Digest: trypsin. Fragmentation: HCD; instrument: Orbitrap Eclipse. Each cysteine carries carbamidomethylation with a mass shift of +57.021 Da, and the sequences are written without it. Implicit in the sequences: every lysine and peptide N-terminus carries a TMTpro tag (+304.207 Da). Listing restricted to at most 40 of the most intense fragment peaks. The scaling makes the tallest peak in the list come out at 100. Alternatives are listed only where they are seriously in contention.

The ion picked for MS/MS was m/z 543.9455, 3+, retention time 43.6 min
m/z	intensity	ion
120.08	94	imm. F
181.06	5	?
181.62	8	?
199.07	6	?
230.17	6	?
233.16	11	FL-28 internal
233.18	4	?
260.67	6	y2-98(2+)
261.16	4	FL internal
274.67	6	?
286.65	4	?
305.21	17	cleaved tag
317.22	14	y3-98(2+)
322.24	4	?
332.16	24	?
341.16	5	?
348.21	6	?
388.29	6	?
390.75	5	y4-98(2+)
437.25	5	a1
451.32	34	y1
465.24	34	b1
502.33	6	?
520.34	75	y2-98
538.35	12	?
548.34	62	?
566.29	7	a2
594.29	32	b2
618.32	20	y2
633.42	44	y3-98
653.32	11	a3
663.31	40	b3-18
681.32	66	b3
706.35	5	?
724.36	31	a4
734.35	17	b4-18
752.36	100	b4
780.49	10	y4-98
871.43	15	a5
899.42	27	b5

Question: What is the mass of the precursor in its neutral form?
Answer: 1628.815 Da, i.e. (m/z − 1.00728) × 3.

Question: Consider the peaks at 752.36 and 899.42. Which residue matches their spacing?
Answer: Observed difference: 147.06. Matching residue: phenylalanine (F). Residue mass: 147.07.

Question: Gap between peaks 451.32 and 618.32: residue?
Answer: For a gap of 167.00, the match is serine (S) with phosphorylation, with residue mass 167.00.

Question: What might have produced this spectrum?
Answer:
1. CESAFLS[Phospho]K (near certain, 99%)

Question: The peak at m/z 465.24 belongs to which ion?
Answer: At m/z 465.24: b1, corresponding to the first residue (C), charge 1+.

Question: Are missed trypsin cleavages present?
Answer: Count: 0.

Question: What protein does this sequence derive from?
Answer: Large ribosomal subunit protein eL24 (RPL24, P83731), residues 36 to 43.

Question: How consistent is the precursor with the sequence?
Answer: The calculated value is m/z 543.9450, and the resulting error is +1.0 ppm.